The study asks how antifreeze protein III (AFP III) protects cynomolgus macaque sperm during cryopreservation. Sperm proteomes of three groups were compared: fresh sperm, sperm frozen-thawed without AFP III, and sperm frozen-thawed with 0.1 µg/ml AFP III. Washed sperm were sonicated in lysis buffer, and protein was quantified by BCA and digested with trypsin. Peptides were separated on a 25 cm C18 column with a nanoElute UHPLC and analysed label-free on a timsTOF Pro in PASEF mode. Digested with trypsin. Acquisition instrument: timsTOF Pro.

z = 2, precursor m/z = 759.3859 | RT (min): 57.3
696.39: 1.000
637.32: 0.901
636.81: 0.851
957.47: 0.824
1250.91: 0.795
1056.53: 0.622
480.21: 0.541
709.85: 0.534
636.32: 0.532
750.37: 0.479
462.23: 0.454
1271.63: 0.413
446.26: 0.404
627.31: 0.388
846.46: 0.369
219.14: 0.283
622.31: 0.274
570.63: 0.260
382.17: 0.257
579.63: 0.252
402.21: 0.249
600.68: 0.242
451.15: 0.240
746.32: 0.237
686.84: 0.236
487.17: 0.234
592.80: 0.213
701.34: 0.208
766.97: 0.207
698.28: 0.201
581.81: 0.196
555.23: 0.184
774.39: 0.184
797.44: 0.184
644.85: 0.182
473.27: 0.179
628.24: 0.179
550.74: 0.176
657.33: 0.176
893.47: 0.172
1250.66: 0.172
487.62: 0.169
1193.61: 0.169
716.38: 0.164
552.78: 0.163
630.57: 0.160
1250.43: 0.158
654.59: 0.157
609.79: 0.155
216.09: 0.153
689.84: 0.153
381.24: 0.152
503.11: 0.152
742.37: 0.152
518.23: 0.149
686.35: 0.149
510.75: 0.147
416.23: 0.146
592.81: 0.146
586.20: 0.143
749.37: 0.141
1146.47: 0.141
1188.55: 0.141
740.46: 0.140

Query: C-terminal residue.
K (lysine).

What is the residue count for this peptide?
13 residues long.

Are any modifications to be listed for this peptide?
Modified: yes (carbamidomethylation on C6).

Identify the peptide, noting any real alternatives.
VFSQVC[Carbamidomethyl]THLDALK (confidence 99%)

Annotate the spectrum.
y4	446.26
y6	696.39
y7	797.44
y8	957.47
y9	1056.53
y10 2+	592.81
y11	1271.63
y11 2+	636.32
y12 2+	709.85
b4	462.23
b8 2+	480.21
y11-H2O 2+	627.31
y12-NH3 2+	701.34
a2	219.14
p-H2O 2+	750.37